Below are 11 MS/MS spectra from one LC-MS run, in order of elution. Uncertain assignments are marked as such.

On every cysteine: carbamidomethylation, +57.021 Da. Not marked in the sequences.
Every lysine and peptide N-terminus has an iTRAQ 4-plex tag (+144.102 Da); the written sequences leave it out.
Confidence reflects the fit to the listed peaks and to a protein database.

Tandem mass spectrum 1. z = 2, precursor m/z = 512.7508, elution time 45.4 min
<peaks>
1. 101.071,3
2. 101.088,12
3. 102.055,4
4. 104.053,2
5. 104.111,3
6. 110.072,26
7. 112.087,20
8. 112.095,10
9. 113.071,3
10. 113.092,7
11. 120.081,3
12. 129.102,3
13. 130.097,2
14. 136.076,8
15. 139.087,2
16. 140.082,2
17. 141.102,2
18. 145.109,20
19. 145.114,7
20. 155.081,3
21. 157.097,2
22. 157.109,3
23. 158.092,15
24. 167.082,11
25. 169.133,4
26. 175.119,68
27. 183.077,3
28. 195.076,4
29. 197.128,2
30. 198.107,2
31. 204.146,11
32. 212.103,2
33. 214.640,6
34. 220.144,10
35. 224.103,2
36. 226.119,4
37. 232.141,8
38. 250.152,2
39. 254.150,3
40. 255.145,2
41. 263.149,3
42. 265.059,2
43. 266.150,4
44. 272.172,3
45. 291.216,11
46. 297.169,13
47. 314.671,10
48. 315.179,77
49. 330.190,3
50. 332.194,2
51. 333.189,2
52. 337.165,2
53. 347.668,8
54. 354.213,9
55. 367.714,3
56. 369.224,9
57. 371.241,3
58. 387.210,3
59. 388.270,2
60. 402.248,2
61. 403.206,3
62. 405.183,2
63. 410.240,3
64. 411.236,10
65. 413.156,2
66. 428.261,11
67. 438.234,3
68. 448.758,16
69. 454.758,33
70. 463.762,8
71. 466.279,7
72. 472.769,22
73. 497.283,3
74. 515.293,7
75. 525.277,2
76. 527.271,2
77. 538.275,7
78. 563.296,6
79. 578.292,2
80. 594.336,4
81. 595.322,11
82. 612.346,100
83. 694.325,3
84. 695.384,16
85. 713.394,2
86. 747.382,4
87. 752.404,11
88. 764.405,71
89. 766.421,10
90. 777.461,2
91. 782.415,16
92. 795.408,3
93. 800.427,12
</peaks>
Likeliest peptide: ST[+79.9663]PSGPVR 0.98
What each peak is: {"112.09": "Imm-R-NH3", "145.11": "whole tag", "155.08": "int. GP", "157.11": "y1-H2O", "158.09": "y1-NH3", "169.13": "int. PV-CO", "175.12": "y1", "197.13": "int. PV", "204.15": "a1", "232.14": "b1", "254.15": "int. GPV", "315.18": "b2-H3PO4", "354.21": "y3-NH3", "371.24": "y3", "411.24": "y4-NH3", "413.16": "b2", "428.26": "y4", "438.23": "int. PSGPV", "463.76": "precursor-H3PO4++", "497.28": "y5-H2O", "515.29": "y5", "594.34": "y6-H2O", "595.32": "y6-NH3", "612.35": "y6", "695.38": "y7-H3PO4", "752.40": "b7-H3PO4"}

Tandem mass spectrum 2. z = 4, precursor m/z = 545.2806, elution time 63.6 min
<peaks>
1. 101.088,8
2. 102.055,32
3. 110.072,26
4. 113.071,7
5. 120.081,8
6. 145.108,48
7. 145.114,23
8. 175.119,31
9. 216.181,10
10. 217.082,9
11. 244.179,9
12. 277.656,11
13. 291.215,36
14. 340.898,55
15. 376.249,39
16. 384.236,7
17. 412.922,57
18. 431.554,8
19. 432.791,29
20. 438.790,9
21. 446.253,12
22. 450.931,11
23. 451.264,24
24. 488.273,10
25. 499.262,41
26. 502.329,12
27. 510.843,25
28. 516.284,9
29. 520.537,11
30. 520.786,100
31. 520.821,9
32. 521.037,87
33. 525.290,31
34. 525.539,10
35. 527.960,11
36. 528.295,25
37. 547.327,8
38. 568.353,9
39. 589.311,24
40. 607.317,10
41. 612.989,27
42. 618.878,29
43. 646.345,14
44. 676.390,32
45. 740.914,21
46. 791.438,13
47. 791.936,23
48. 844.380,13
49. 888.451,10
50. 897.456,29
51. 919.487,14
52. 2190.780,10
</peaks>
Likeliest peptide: VAS[+79.9663]DTEDTDRITSKK 0.99
What each peak is: {"102.06": "Imm-E", "145.11": "whole tag", "216.18": "a1", "217.08": "int. DT", "244.18": "b1", "291.22": "y1", "340.90": "y6+++", "376.25": "y4++", "384.24": "b3-H3PO4", "412.92": "y8+++", "432.79": "y5++", "451.26": "y9+++", "499.26": "b4-H3PO4", "502.33": "y6-NH3++", "510.84": "y6++", "520.79": "precursor-H3PO4++++", "521.04": "precursor-H3PO4++++ isotope", "527.96": "y11+++", "568.35": "y7++", "618.88": "y8++", "676.39": "y9++", "740.91": "y10++", "791.44": "y11++", "791.94": "y11++ isotope", "844.38": "b7-H3PO4"}

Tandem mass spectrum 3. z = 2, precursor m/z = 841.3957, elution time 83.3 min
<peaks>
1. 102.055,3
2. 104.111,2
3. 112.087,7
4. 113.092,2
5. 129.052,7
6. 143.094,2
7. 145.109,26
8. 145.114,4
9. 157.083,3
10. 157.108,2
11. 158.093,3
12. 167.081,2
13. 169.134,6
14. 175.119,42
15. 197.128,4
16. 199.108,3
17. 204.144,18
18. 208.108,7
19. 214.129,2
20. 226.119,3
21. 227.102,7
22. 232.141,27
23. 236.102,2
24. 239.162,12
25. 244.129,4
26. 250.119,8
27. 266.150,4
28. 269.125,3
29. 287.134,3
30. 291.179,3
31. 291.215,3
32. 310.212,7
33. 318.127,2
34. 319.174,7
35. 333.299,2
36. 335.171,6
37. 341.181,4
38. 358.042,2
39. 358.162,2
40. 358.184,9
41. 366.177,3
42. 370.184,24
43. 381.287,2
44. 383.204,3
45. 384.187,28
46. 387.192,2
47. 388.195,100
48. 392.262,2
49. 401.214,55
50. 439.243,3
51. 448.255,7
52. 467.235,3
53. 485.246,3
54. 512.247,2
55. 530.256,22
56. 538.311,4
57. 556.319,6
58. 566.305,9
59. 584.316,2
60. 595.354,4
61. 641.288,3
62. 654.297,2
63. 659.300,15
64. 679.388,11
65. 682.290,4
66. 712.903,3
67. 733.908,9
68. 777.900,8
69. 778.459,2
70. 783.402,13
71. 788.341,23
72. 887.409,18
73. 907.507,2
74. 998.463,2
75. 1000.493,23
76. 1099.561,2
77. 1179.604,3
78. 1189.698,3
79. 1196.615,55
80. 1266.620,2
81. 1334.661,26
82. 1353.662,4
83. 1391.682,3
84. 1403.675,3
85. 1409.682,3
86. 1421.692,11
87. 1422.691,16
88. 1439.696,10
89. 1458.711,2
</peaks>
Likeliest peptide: SSS[+79.9663]PVLVEEEPER 0.98
What each peak is: {"102.06": "Imm-E", "112.09": "Imm-R-NH3", "145.11": "whole tag", "157.11": "y1-H2O", "158.09": "y1-NH3", "169.13": "int. PV-CO", "175.12": "y1", "197.13": "int. PV", "199.11": "int. EP-CO", "204.14": "a1", "227.10": "int. EP", "232.14": "b1", "287.13": "y2-NH3", "291.18": "a2", "310.21": "int. PVL", "319.17": "b2", "358.16": "int. VEE", "383.20": "y3-H2O", "384.19": "y3-NH3", "388.20": "b3-H3PO4", "401.21": "y3", "485.25": "b4-H3PO4", "512.25": "y4-H2O", "530.26": "y4", "584.32": "b5-H3PO4", "641.29": "y5-H2O", "654.30": "a5", "659.30": "y5", "682.29": "b5", "788.34": "y6", "887.41": "y7", "1000.49": "y8", "1099.56": "y9", "1196.62": "y10", "1409.68": "b12-H3PO4"}

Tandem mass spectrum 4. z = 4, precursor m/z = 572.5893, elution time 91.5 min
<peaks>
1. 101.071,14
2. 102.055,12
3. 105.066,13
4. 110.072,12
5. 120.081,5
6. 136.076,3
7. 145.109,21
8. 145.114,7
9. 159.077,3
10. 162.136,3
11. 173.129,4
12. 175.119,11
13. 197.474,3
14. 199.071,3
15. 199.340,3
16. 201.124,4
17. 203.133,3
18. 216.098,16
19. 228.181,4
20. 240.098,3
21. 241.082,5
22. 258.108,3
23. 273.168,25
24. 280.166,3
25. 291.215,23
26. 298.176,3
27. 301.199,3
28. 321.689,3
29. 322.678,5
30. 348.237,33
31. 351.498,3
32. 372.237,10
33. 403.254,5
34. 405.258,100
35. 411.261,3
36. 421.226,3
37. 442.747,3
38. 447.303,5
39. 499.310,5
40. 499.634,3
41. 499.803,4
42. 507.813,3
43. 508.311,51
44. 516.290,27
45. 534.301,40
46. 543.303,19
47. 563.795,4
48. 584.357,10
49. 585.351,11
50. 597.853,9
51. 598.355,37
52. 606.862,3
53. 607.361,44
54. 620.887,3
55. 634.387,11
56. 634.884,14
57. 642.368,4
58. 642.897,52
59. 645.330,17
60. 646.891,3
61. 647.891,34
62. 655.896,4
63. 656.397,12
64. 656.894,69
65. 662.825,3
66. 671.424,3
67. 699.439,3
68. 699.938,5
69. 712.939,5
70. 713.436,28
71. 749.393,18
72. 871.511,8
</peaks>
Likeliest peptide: QVGNVTKPTVIISQEGGK 0.99
What each peak is: {"101.07": "Imm-Q", "102.06": "Imm-E", "145.11": "whole tag", "173.13": "int. VT-CO", "201.12": "int. VT", "203.13": "y3++", "216.10": "int. SQ", "240.10": "int. QE-H2O", "258.11": "int. QE", "273.17": "b1", "280.17": "int. PTV-H2O", "291.22": "y1", "298.18": "int. PTV", "322.68": "y5-H2O++", "348.24": "y2", "372.24": "b2", "405.26": "y3", "411.26": "int. PTVI", "499.31": "b7-H2O++", "499.80": "b7-NH3++", "508.31": "b7++", "516.29": "y4-H2O", "534.30": "y4", "543.30": "b4", "598.36": "b9-H2O++", "607.36": "b9++", "642.37": "b5", "645.33": "y5-NH3", "647.89": "b10-H2O++", "656.89": "b10++", "713.44": "b11++", "749.39": "y6"}

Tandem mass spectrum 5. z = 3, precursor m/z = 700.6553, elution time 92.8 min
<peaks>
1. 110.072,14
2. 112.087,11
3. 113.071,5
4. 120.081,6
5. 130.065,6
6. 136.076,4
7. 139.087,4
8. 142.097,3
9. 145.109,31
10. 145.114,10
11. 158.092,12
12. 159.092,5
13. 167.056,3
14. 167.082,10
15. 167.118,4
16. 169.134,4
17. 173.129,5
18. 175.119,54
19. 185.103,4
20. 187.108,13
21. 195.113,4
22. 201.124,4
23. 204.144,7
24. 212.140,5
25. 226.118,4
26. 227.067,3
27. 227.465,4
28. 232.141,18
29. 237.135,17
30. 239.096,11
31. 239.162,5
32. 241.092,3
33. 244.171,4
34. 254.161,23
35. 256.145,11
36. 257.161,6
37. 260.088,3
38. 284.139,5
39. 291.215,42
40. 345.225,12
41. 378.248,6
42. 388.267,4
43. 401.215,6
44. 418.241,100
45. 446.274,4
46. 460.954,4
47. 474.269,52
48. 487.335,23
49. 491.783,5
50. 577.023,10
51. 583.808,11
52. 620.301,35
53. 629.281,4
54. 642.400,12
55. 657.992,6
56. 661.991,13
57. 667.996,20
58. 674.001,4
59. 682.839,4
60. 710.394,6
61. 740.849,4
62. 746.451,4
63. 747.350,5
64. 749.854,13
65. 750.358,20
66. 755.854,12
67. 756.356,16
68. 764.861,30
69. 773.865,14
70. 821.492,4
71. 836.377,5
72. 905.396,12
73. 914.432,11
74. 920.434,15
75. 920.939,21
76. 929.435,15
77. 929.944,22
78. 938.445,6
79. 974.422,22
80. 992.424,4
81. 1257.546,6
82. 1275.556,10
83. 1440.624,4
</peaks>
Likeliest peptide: SLEPRPWSS[+79.9663]TDSDGSVR 0.90; SLEPRPWS[+79.9663]STDSDGSVR 0.05
Localization is not certain.
What each peak is for the first candidate: {"112.09": "Imm-R-NH3", "145.11": "whole tag", "158.09": "y1-NH3", "159.09": "Imm-W", "175.12": "y1", "187.11": "int. SV", "204.14": "a1", "232.14": "b1", "254.16": "int. PR", "256.15": "int. PW-CO", "257.16": "y2-NH3", "260.09": "int. SDG", "284.14": "int. PW", "345.23": "b2", "401.22": "y4-NH3", "418.24": "y4", "446.27": "a3", "474.27": "b3", "583.81": "b9-H3PO4++", "620.30": "y6", "668.00": "precursor-H3PO4+++", "710.39": "b5-NH3", "764.86": "y14-H3PO4++", "836.38": "y8", "905.40": "y9-H3PO4", "914.43": "b16-H3PO4++", "992.42": "y10-H3PO4", "1275.56": "y12-H3PO4"}

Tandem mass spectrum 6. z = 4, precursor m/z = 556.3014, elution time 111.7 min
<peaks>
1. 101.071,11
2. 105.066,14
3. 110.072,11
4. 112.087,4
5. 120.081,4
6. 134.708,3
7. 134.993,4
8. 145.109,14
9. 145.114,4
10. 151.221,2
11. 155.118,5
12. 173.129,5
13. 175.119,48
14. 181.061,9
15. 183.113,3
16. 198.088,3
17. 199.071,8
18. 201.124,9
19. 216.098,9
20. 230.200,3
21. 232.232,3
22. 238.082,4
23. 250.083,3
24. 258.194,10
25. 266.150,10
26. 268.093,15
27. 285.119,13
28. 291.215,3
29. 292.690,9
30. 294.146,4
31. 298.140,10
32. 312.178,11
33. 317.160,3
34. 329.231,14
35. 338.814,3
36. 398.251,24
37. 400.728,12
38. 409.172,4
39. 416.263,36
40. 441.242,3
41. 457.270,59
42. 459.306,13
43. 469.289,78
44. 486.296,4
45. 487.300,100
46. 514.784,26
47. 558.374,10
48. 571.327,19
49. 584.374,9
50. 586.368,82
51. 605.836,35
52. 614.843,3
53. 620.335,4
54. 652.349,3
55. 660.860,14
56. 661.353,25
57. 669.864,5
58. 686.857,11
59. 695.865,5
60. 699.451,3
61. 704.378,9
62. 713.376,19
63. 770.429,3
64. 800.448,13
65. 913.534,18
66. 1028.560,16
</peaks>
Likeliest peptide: LASAVLSQS[+79.9663]LDLSEKHR 0.85; LASAVLS[+79.9663]QSLDLSEKHR 0.15
Localization is not certain.
What each peak is for the first candidate: {"101.07": "Imm-Q", "110.07": "Imm-H", "112.09": "Imm-R-NH3", "145.11": "whole tag", "173.13": "int. LS-CO", "175.12": "y1", "183.11": "int. LS-H2O", "198.09": "int. SQ-H2O", "201.12": "int. LS", "216.10": "int. SQ", "230.20": "a1", "258.19": "b1", "292.69": "y3++", "312.18": "y2", "329.23": "b2", "398.25": "b3-H2O", "400.73": "y5++", "416.26": "b3", "457.27": "y6++", "459.31": "a4", "469.29": "b4-H2O", "487.30": "b4", "514.78": "y7++", "558.37": "a5", "571.33": "y8++", "584.37": "y3", "586.37": "b5", "605.84": "y9-H3PO4++", "669.86": "y10-H3PO4++", "699.45": "b6", "713.38": "y11-H3PO4++", "800.45": "y5", "913.53": "y6", "1028.56": "y7"}

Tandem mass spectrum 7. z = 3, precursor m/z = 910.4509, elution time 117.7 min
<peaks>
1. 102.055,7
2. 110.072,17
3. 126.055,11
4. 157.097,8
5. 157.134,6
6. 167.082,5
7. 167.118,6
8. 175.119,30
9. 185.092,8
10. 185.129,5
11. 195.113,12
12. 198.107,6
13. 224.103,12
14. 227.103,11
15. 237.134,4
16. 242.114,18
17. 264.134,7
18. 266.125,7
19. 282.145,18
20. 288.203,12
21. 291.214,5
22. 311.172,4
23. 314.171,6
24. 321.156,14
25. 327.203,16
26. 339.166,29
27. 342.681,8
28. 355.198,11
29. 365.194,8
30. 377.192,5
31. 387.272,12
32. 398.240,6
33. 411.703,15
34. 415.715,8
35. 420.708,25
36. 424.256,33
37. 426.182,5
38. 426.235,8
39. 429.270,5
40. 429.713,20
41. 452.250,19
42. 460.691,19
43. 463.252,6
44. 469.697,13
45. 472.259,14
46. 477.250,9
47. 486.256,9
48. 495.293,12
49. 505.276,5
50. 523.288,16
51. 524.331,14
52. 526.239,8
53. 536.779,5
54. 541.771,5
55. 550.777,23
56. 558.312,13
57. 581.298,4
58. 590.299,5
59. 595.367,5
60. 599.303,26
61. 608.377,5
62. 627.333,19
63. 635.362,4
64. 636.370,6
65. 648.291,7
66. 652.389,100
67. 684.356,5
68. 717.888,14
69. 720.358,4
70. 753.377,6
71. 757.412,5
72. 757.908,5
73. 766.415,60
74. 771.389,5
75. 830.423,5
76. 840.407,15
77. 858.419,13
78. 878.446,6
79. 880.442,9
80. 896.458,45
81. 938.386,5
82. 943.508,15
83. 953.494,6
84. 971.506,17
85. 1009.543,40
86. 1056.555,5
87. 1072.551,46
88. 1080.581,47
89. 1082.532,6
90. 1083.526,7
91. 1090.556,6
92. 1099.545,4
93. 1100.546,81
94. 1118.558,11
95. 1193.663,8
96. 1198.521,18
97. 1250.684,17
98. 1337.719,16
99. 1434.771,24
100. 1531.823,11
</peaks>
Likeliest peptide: RQES[+79.9663]GSSLEPPSGLALEDGAHVLR 0.98
What each peak is: {"102.06": "Imm-E", "110.07": "Imm-H", "157.10": "int. PS-CO", "157.13": "int. LA-CO", "167.08": "int. PS-H2O", "167.12": "int. PP-CO", "175.12": "y1", "185.09": "int. PS", "185.13": "int. LA", "195.11": "int. PP", "224.10": "int. PSG-H2O", "227.10": "int. EP", "237.13": "int. HV", "242.11": "int. PSG", "264.13": "int. PPS-H2O", "266.13": "int. GAH", "282.15": "int. PPS", "288.20": "y2", "314.17": "b4-H3PO4++", "339.17": "int. PPSG", "342.68": "b5-H3PO4++", "355.20": "int. PSGL", "365.19": "int. GAHV", "387.27": "y3", "426.18": "b6-H2O++", "426.24": "int. PSGLA", "429.27": "b2", "429.71": "b7-H3PO4++", "452.25": "int. PPSGL", "469.70": "b7-H2O++", "486.26": "b8-H3PO4++", "505.28": "y9++", "523.29": "int. PPSGLA", "524.33": "y4", "526.24": "b8-H2O++", "550.78": "b9-H3PO4++", "558.31": "b3", "595.37": "y5", "599.30": "b10-H3PO4++", "627.33": "b4-H3PO4", "635.36": "y6-NH3", "648.29": "b10++", "652.39": "y6", "684.36": "b5-H3PO4", "717.89": "y14++", "757.41": "y15-H2O++", "757.91": "y15-NH3++", "766.42": "y15++", "771.39": "b6-H3PO4", "858.42": "b7-H3PO4", "878.45": "y8-H2O", "896.46": "y8", "938.39": "b7-H2O", "971.51": "b8-H3PO4", "1009.54": "y9", "1080.58": "y10", "1100.55": "b9-H3PO4", "1193.66": "y11", "1198.52": "b9", "1250.68": "y12", "1337.72": "y13", "1434.77": "y14", "1531.82": "y15"}

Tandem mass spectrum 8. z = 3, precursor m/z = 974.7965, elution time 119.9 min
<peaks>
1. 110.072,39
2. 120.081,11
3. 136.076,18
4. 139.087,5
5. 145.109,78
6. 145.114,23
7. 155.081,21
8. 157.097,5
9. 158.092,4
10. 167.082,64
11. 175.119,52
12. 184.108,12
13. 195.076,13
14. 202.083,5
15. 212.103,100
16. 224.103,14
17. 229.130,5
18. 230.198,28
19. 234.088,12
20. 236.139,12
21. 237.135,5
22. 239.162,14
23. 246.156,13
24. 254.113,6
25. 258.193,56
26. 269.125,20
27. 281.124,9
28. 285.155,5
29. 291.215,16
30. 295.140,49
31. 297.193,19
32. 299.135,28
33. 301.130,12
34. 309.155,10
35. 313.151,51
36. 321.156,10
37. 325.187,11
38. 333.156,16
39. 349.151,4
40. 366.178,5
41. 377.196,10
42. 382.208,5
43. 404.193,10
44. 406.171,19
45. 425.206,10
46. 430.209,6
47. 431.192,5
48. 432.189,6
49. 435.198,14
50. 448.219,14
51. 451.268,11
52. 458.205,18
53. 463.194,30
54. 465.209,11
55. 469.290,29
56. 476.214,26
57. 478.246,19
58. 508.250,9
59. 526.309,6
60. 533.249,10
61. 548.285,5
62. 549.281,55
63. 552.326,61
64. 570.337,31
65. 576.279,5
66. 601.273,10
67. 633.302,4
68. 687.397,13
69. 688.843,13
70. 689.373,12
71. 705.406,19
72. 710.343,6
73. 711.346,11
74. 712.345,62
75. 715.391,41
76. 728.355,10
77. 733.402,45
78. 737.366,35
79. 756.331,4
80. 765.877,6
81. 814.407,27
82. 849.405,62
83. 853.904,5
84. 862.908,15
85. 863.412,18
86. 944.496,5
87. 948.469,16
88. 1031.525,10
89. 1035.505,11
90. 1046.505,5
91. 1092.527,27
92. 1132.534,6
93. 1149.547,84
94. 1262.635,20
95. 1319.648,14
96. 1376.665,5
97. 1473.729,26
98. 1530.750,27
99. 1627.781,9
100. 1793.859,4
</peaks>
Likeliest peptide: LPNTYPNSPS[+79.9663]PGPGGLGGSVHYATMAR 0.60; LPNTYPNS[+79.9663]PSPGPGGLGGSVHYATMAR 0.40
Localization is not certain.
What each peak is for the first candidate: {"110.07": "Imm-H", "136.08": "Imm-Y", "145.11": "whole tag", "155.08": "int. PG", "158.09": "y1-NH3", "175.12": "y1", "184.11": "int. PN-CO", "202.08": "int. NS", "212.10": "int. PN", "229.13": "y2-NH3", "230.20": "a1", "237.14": "int. VH", "246.16": "y2", "258.19": "b1", "269.13": "int. GPGG", "281.12": "int. PNS-H2O", "285.16": "int. GGLG", "295.14": "int. PNT-H2O", "299.14": "int. PNS", "301.13": "int. HY", "309.16": "int. PGPG", "313.15": "int. PNT", "325.19": "int. PGGL", "366.18": "int. PGPGG", "377.20": "y3", "382.21": "int. PGGLG", "425.21": "y7++", "469.29": "b3", "476.21": "int. PNTY", "478.25": "y4", "549.28": "y5", "552.33": "b4-H2O", "570.34": "b4", "688.84": "y14++", "705.41": "a5", "712.35": "y6", "715.39": "b5-H2O", "728.36": "y15-H2O++", "733.40": "b5", "737.37": "y15++", "765.88": "y16++", "814.41": "y17++", "849.41": "y7", "944.50": "b7", "948.47": "y8", "1031.53": "b8", "1035.51": "y9", "1046.51": "y22-H3PO4++", "1092.53": "y10", "1149.55": "y11", "1262.64": "y12", "1319.65": "y13", "1376.67": "y14", "1473.73": "y15", "1530.75": "y16"}

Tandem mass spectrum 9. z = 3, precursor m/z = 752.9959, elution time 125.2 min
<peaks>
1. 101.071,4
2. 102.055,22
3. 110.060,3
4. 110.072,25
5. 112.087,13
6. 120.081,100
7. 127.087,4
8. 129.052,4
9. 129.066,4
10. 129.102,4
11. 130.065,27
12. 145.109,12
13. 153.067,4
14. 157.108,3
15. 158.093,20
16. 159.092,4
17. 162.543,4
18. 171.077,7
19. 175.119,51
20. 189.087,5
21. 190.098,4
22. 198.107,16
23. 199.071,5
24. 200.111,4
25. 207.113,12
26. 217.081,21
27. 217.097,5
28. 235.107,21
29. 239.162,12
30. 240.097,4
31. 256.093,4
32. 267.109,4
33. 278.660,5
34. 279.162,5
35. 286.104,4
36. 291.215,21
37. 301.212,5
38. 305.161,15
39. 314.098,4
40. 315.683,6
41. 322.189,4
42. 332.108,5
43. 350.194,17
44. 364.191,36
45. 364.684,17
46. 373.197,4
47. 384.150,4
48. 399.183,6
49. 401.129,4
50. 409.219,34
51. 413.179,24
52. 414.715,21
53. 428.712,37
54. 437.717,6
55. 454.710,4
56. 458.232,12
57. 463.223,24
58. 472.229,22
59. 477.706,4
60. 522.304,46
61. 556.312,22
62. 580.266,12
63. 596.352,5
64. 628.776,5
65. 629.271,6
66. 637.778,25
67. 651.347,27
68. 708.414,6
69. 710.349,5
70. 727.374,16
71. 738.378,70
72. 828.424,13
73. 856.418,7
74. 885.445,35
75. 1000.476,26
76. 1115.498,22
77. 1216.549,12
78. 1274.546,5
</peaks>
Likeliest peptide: RWS[+79.9663]GNESTDDFSELSFR 0.99
What each peak is: {"102.06": "Imm-E", "112.09": "Imm-R-NH3", "120.08": "Imm-F", "145.11": "whole tag", "157.11": "y1-H2O", "158.09": "y1-NH3", "159.09": "Imm-W", "171.08": "int. ST-H2O", "175.12": "y1", "189.09": "int. ST", "199.07": "int. ES-H2O", "207.11": "int. FS-CO", "217.08": "int. ES", "217.10": "int. FS-H2O", "235.11": "int. FS", "278.66": "b3-H3PO4++", "301.21": "b1", "305.16": "y2-NH3", "314.10": "int. TDD-H2O", "322.19": "y2", "332.11": "int. TDD", "364.19": "b5-H3PO4++", "409.22": "y3", "413.18": "b5++", "428.71": "b6-H3PO4++", "472.23": "b7-H3PO4++", "477.71": "b6++", "522.30": "y4", "556.31": "b3-H3PO4", "580.27": "b9-H3PO4++", "637.78": "b10-H3PO4++", "651.35": "y5", "727.37": "b5-H3PO4", "738.38": "y6", "856.42": "b6-H3PO4", "885.45": "y7", "1000.48": "y8", "1115.50": "y9", "1216.55": "y10", "1274.55": "b10-H3PO4"}

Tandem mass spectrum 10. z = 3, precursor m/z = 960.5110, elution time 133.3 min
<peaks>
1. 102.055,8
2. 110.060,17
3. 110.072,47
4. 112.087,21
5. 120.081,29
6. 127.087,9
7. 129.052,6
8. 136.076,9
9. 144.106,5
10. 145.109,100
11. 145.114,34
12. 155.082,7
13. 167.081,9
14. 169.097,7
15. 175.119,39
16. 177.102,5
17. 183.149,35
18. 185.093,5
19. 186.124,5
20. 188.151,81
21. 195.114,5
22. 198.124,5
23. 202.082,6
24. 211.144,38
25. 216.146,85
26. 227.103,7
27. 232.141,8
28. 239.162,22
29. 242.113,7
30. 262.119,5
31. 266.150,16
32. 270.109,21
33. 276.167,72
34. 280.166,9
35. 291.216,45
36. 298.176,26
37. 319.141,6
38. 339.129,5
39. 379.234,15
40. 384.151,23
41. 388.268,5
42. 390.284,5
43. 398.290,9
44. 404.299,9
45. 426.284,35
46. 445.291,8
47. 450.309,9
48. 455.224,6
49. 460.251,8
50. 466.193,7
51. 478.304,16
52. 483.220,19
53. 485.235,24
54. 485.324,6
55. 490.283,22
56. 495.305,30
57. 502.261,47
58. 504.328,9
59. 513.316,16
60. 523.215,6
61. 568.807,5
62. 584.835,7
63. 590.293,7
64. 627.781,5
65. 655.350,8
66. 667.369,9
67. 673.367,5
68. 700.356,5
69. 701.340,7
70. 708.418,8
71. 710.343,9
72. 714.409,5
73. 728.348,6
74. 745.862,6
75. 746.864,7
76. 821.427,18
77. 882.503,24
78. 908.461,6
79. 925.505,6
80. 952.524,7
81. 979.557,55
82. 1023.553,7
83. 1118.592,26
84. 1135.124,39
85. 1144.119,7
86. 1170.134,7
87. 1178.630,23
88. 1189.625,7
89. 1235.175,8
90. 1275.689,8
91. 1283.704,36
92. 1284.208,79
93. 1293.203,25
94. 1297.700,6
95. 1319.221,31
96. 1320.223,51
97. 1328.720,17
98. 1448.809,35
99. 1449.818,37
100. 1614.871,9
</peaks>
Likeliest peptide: APLSPS[+79.9663]LNSRPSPISATPPALVPETR 0.80
What each peak is: {"102.06": "Imm-E", "112.09": "Imm-R-NH3", "145.11": "whole tag", "175.12": "y1", "188.15": "a1", "216.15": "b1", "266.15": "int. PPA", "276.17": "y2", "280.17": "int. PLS-H2O", "298.18": "int. PLS", "379.23": "int. PPAL", "398.29": "a3", "426.28": "b3", "478.30": "int. PPALV", "485.24": "y4-NH3", "485.32": "a4", "490.28": "y9++", "495.31": "b4-H2O", "502.26": "y4", "513.32": "b4", "667.37": "b12-H3PO4++", "714.41": "y6", "821.43": "b14++", "882.50": "y8", "979.56": "y9", "1135.12": "y22-H3PO4++", "1178.63": "y23-H3PO4++", "1189.63": "b22++", "1235.18": "y24-H3PO4++", "1283.70": "y25-H3PO4++", "1284.21": "y25-H3PO4++ isotope", "1448.81": "y14", "1449.82": "y14 isotope", "1614.87": "y16-H2O"}

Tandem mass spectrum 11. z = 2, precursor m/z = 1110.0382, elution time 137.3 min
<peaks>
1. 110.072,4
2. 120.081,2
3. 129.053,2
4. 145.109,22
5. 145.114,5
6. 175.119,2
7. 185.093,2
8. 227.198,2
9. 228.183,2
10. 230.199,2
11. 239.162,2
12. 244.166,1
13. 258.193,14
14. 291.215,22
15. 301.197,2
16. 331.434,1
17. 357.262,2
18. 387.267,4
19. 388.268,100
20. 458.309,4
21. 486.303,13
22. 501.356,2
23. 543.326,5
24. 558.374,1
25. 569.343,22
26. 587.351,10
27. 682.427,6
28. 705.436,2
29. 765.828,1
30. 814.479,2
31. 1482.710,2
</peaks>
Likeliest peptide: IVETINS[+79.9663]DSDSEFGIPK 0.50; IVETINSDS[+79.9663]DSEFGIPK 0.30; IVETINSDSDS[+79.9663]EFGIPK 0.20
Localization is not certain.
What each peak is for the first candidate: {"120.08": "Imm-F", "145.11": "whole tag", "230.20": "a1", "258.19": "b1", "291.22": "y1", "357.26": "b2", "388.27": "y2", "458.31": "a3", "486.30": "b3", "501.36": "y3", "558.37": "y4", "569.34": "b4-H2O", "587.35": "b4", "682.43": "b5-H2O", "705.44": "y5", "814.48": "b6"}

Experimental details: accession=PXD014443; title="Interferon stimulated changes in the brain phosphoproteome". Organism: Mus musculus. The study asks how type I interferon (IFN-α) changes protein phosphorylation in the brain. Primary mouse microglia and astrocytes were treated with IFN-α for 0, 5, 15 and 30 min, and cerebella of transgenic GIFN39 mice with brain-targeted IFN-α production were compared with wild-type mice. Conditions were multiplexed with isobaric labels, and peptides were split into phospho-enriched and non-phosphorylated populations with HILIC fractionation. Enzyme used for proteolysis: trypsin. Source instrument: Q Exactive.